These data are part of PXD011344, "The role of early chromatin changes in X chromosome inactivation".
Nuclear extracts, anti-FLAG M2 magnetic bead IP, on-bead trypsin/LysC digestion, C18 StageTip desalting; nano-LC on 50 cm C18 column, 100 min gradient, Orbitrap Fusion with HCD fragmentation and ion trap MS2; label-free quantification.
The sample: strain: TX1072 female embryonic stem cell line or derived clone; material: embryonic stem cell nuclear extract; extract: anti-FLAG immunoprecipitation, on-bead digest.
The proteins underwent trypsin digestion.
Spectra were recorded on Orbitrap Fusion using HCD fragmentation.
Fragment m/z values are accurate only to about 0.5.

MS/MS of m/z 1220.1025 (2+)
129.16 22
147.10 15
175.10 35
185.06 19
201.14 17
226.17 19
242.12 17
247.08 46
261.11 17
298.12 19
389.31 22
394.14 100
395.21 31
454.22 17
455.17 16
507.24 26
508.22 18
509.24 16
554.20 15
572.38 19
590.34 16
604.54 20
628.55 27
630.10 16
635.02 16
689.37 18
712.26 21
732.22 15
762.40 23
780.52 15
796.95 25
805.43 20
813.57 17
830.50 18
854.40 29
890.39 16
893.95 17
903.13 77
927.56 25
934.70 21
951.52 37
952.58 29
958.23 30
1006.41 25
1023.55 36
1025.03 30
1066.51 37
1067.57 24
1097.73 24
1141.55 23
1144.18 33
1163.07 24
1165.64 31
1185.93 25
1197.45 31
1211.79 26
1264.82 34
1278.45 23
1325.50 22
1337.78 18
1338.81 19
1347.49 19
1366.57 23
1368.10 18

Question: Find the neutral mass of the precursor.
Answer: 2438.190 Da. Working: subtract the proton mass 1.00728 from the m/z, then multiply by 2.

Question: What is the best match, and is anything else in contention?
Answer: DMFLQPDLNSLVDFSTANQKR
Estimated confidence: 99%

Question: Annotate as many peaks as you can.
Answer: 175.10: y1, 247.08: b2, 394.14: b3, 395.21: b3 iso1, 507.24: b4, 732.22: b6, 796.95: y14^2, 854.40: y15^2, 903.13: y16^2, 951.52: y8, 952.58: y8 iso1, 958.23: y17-H2O^2, 1023.55: y18^2, 1066.51: y9, 1067.57: y9 iso1, 1165.64: y10

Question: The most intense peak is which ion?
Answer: The peak at m/z 394.14 is the ion b3, which here means the first 3 residues (DMF), charge 1+.

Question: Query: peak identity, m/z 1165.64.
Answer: Ion: y10. m/z: 1165.64. Corresponds to the last 10 residues (VDFSTANQKR), charge 1+.

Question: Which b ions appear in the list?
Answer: b2, b3, b4 and b6.